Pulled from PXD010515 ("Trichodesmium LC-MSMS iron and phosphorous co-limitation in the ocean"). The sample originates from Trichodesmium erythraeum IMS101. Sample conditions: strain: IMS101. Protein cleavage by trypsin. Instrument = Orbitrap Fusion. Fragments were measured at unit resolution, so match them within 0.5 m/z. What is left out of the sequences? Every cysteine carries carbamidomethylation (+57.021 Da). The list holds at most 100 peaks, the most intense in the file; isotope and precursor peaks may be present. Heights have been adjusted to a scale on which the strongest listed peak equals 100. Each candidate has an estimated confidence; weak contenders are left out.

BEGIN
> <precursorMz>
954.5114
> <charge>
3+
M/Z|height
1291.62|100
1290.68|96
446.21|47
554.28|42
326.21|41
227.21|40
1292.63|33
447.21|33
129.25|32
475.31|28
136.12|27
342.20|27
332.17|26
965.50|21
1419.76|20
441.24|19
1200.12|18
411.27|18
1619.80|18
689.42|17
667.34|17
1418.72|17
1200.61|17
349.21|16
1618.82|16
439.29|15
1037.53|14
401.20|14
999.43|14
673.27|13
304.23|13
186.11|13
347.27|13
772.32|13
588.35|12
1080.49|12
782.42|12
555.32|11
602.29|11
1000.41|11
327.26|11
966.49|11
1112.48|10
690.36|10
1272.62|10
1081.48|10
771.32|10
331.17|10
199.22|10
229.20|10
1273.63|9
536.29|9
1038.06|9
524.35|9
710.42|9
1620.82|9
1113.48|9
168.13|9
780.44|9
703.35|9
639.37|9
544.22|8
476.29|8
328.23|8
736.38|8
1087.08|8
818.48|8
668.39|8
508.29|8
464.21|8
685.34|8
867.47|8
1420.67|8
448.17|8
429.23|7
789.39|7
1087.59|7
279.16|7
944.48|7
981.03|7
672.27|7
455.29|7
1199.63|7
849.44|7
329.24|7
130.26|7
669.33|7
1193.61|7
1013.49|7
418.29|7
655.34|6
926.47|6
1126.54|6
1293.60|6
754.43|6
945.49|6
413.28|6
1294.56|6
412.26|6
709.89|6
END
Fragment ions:
Y immonium: 136.12
b2-H2O: 168.13
b2: 186.11
b3-H2O: 331.17
b3-NH3: 332.17
y3: 347.27
b3: 349.21
y4-NH3: 401.20
y4: 418.29
b4-H2O: 446.21
b4: 464.21
y5: 475.31
y5 iso1: 476.29
b5-NH3: 544.22
y6: 588.35
b6-H2O: 672.27
b6-NH3: 673.27
y7: 689.42
y13 2+: 709.89
b7-H2O: 771.32
b7-NH3: 772.32
b7: 789.39
y8: 818.48
y9: 965.50
y9 iso1: 966.49
y18 2+: 981.03
b9-H2O: 999.43
b18-H2O 2+: 1013.49
y19 2+: 1037.53
y10: 1080.49
y10 iso1: 1081.48
b19 2+ or y20 2+: 1087.08
b10-H2O: 1112.48
y11: 1193.61
y22 2+: 1200.12
y12-H2O: 1272.62
y12: 1290.68
y13: 1418.72
y15: 1618.82
y15 iso1: 1619.80
Call: QGYDPEVIDLISLKPLDFETIGASIK
Chance of being right: 0.99
Calculated monoisotopic mass: 2860.5110 Da
Explained intensity: 43%
Bonds covered: 17 of 25
Protein: Transketolase, central region (Tery_5078, Q10UU3)
Protein's organism: Trichodesmium erythraeum
Residues whose order the peaks leave open: Q1-G2, P5-V7, D9-I11, S12-L13, S24-K26